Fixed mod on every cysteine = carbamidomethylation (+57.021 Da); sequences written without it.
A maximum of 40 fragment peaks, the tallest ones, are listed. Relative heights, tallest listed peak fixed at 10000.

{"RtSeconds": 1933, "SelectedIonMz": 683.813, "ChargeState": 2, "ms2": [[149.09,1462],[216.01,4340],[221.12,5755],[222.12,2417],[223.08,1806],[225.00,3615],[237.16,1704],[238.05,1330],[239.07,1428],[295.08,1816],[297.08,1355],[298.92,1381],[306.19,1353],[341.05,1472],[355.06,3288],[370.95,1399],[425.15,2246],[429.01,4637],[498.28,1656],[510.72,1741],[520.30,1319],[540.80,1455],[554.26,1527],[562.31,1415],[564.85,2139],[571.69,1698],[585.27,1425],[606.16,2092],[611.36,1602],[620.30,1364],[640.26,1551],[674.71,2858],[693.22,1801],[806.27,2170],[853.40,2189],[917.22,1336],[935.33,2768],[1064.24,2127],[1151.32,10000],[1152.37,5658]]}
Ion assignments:
- 306.19: y2
- 693.22: y5
- 806.27: y6
- 935.33: y7
- 1064.24: y8
- 1151.32: y9
- 640.26: y10^2
- 216.01: b2
- 674.71: parent-H2O^2
- 1152.37: y9 13C
First choice: SKSEEIEEEMR - secure, 99%
Matched intensity: 37%; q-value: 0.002; Protein: Global transcriptional regulator CodY (codY, D6GRC3); Residues: 158-168; Order not shown by the fragments: M10-R11

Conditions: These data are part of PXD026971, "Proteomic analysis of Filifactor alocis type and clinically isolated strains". The sample analysed here came from Filifactor alocis. Conditions of this sample: material: cells; medium: fastidious anaerobe agar; time: 3 days; extract: tryptic digest (PreOmics iST). The digestion used trypsin. The measurements used Orbitrap Fusion as the mass spectrometer and HCD for fragmentation. Fragments were measured at unit resolution, so match them within 0.5 m/z.